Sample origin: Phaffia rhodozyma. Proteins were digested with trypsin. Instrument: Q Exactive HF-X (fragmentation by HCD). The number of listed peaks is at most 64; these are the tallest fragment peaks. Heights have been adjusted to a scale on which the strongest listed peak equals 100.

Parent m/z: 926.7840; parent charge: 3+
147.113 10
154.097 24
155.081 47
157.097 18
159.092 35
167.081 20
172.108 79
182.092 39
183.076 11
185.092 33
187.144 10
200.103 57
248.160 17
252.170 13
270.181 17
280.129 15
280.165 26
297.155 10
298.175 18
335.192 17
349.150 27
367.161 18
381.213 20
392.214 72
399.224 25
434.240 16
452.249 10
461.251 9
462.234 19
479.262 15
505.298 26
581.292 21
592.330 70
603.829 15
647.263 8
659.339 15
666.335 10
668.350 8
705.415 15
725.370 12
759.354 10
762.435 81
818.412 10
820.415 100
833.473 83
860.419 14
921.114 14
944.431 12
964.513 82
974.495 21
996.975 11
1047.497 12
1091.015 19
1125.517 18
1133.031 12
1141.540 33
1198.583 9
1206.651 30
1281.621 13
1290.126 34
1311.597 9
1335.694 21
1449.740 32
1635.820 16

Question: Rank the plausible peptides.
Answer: QAPSITSTGDNAWNEK(gg)MAGLSIGSTK (near certain)

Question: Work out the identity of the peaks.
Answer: y9 at 833.473, y10 at 964.513, y8 at 762.435, a2 at 172.108, y4 at 392.214, y6 at 592.330, b2 at 200.103, b2-H2O at 182.092, y24^2+ at 1290.126, int PS at 185.092, y21^2+ at 1141.540, y13 at 1449.740, y11 at 1206.651, int PSI-H2O at 280.165, y5 at 505.298, int PSIT at 399.224, y12 at 1335.694, b6-NH3 at 581.292, int PS-H2O at 167.081, y20^2+ at 1091.015, b12-H2O at 1125.517, b4-NH3 at 367.161, int PS-CO at 157.097, int PSI at 298.175, y2 at 248.160, y3 at 335.192, y14 at 1635.820, y11^2+ at 603.829, y7 at 705.415, b3-NH3 at 280.129, y12-H2O^2+ at 659.339, b5-H2O at 479.262, y24^3+ at 860.419, precursor-NH3^3+ at 921.114, y24-NH3^2+ at 1281.621, y13^2+ at 725.370, y21-NH3^2+ at 1133.031, y19^2+ at 1047.497, b2-NH3 at 183.076, y18^2+ at 996.975, y1 at 147.113, y14^2+ at 818.412, b3 at 297.155, b13-H2O at 1311.597, y12^2+ at 668.350